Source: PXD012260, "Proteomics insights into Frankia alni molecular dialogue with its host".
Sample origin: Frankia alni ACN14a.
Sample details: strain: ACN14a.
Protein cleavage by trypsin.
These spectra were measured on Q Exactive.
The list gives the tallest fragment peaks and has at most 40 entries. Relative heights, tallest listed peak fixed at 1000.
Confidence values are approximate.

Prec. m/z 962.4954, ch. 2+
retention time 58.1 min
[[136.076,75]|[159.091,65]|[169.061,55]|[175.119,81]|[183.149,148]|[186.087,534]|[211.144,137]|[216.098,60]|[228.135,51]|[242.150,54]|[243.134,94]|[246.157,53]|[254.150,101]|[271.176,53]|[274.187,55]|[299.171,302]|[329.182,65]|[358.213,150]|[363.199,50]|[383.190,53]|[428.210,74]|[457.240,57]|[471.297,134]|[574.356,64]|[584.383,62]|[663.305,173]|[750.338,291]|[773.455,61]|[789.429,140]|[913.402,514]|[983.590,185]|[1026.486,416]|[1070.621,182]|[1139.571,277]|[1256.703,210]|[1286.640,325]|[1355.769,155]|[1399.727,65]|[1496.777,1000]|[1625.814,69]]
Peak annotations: 1496.777 (y14+), 186.087 (b2+), 913.402 (y9+), 1026.486 (y10+), 1286.640 (y12+), 299.171 (b3+), 750.338 (y8+), 1139.571 (y11+), 663.305 (y7+), 358.213 (int PIF), 183.149 (int PI-CO), 211.144 (int PI), 471.297 (int PIFL), 243.134 (int LE), 175.119 (y1+), 136.076 (imm Y), 428.210 (b4+), 1625.814 (y15+), 1399.727 (y13+), 584.383 (int PIFLL), 169.061 (b2-NH3+), 271.176 (a3+), 228.135 (int NL), 363.199 (y3+)
Best match: ANLEPIFLLYSGGGETSR
Estimated confidence: firm
Alternatives: none
PTMs: none
Elemental formula: C86H134N22O28
Error: +1.3 ppm
Bonds covered: 12 of 17
From protein: DUF1015 domain-containing protein (FRAAL5189, Q0RFB7)
Residues: 147-164
Residues whose order the peaks leave open: A1-N2, G12-E15, T16-S17
Probably co-isolated: AGISQIVWSPIAQGVLTGK, charge 2, m/z 963.05; its peaks: 242.150 (b3+), 329.182 (b4+), 457.240 (b5+), 574.356 (y6+), 773.455 (y8+), 983.590 (y10+), 1070.621 (y11+), 1256.703 (y12+), 1355.769 (y13+)